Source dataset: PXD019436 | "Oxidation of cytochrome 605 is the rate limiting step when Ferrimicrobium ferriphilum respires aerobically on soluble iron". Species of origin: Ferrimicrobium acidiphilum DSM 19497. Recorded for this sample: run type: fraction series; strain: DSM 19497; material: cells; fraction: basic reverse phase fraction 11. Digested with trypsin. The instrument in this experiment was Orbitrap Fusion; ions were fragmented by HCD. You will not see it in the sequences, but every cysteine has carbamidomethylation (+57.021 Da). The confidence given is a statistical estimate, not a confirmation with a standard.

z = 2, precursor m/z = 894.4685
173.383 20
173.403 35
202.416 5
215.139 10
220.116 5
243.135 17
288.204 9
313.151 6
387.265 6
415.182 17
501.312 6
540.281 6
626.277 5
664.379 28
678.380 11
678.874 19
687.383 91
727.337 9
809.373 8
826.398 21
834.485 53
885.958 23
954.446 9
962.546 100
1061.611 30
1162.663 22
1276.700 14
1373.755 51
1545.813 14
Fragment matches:
y2 288.204
y4 501.312
y5 664.379
y7 834.485
y8 962.546
y9 1061.611
y10 1162.663
y11 1276.700
y12 1373.755
y12^2 687.383
y14 1545.813
b2 243.135
b4 415.182
b6 626.277
b7 727.337
b8 826.398
b9 954.446
y12-H2O^2 678.380
y12-NH3^2 678.874
b8-NH3 809.373
a2 215.139
prec-NH3^2 885.958
int PNT 313.151
int PNTVQ 540.281
Likeliest peptide: LEGDPNTVQGIYNVLR
How sure: 99%
Next best: none found
Monoisotopic mass: 1786.9214 Da
Precursor mass error: +0.6 ppm
Protein match: Ribulose bisphosphate carboxylase large chain (cbbL, A0A0D8FYF3)
Protein positions: 332-347
Species: Ferrimicrobium acidiphilum
Observed mass: 1786.922 Da
Residues whose order the peaks leave open: L1-E2, G3-D4, G10-I11, N13-V14, L15-R16